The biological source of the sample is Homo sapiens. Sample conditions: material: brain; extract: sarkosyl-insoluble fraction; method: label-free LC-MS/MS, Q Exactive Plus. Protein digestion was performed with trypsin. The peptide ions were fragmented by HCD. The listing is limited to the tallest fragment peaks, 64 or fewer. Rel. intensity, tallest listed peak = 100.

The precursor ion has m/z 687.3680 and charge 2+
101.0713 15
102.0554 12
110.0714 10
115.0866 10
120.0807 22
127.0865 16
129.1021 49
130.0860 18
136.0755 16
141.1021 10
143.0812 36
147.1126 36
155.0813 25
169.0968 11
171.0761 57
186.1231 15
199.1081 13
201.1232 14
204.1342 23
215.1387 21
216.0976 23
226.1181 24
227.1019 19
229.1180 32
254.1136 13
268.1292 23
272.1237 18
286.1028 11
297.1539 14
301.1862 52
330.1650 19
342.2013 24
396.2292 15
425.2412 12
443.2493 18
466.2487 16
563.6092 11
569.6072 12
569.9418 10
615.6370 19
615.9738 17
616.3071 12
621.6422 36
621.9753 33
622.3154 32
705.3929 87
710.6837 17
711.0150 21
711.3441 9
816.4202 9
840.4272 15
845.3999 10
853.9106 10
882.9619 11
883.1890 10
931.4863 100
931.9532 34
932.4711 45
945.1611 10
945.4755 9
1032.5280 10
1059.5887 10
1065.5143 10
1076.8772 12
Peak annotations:
y(1) +K	147.1126
y(7)	705.3929
y(9) +PE	931.4863
y(9)²⁺	466.2487
y(10) +T	1032.5280
b(2) +LD	229.1180
b(3) +L	342.2013
b(4) +T	443.2493
y(1)-H2O	129.1021
y(1)-NH3	130.0860
y(8)-H2O	816.4202
y(12)-NH3²⁺	622.3154
b(4)-H2O	425.2412
a(2)	201.1232
int PGA	226.1181
int PGAA	297.1539
int DLT	330.1650
imm E	102.0554
imm Y	136.0755
Rank 1: LDLTPEPGAAVYK
Estimated probability: 85%
Modified residues: none
Formula: C63H100N14O20
Error: -1.7 ppm
Share of listed intensity explained: 39%
Protein: PH and SEC7 domain-containing protein 1 (PSD, A5PKW4)
Species: Homo sapiens
Observed mass: 1372.721 Da
Residues the ladder does not order: L1-D2, P5-E6, P7-Y12